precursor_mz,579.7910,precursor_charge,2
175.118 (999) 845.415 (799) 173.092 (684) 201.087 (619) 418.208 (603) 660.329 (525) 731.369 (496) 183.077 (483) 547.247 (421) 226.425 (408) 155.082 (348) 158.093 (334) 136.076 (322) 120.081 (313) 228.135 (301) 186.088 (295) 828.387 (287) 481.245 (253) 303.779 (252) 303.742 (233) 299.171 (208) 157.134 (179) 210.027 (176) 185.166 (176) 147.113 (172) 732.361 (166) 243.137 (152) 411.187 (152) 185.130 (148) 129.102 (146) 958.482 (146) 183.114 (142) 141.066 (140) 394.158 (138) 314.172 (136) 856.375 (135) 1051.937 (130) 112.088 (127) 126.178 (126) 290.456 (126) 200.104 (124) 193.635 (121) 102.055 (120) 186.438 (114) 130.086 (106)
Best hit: EAINALEAGDR (99%)
Mods: none | Molecular formula: C47H79N15O19 | Intensity explained: 66% | Backbone bonds with an ion: 7 of 10 | Protein match: Protein Mo25 (Mo25, P91891) | Position in protein: 20-30 | Order taken from the database: E1-A2, A8-D10
Fragment annotation:
102.055 → a1
112.088 → imm. R-NH3
157.134 → internal AI-CO
158.093 → y1-NH3
173.092 → a2
175.118 → y1
183.077 → b2-H2O
185.130 → internal AI
186.088 → internal NA
201.087 → b2
228.135 → internal IN
299.171 → internal AIN
314.172 → b3
411.187 → b4-NH3
418.208 → y4
481.245 → b5-H2O
547.247 → y5
660.329 → y6
731.369 → y7
828.387 → y8-NH3
845.415 → y8
958.482 → y9

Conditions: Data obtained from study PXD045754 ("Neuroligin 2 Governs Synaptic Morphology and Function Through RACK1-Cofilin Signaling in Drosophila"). The analysed material came from Drosophila melanogaster. Conditions of this sample: extract: affinity pull-down. Proteins were proteolysed with trypsin. Fragment spectra were generated by HCD and measured on Q Exactive.